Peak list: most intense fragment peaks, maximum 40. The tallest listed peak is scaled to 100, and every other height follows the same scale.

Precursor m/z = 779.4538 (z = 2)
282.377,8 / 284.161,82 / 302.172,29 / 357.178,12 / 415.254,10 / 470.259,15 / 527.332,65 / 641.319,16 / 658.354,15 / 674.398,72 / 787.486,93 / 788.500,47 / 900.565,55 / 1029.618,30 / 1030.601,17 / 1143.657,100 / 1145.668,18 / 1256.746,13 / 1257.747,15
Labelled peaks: 527.332 y5; 674.398 y6 +F; 787.486 y7 +L; 900.565 y8 +I; 1029.618 y9 +E; 1143.657 y10 +N; 1256.746 y11 +I; 302.172 b3 +STL; 415.254 b4 +I; 658.354 b6 +NE; 284.161 b3-H2O; 641.319 b6-NH3; 357.178 int(INE); 1257.747 y11 13C
Rank 1: STLINEILFPALAR
Match confidence: 99%
Modified residues: none
Chemical formula: C72H120N18O20
Calculated mass: 1556.8926 Da
Error: +0.3 ppm
Intensity explained: 85%
Backbone bonds with an ion: 7 of 13
Protein: UvrABC system protein A (uvrA, Q1D945)
Precursor neutral mass: 1556.893 Da

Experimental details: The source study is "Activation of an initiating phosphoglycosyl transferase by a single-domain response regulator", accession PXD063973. Taxon: Myxococcus xanthus DK 1622. Sample details: strain: DK1622 background; material: cells. Digestion of the proteins employed trypsin. MS2 spectra: HCD, acquired on Orbitrap Exploris 480.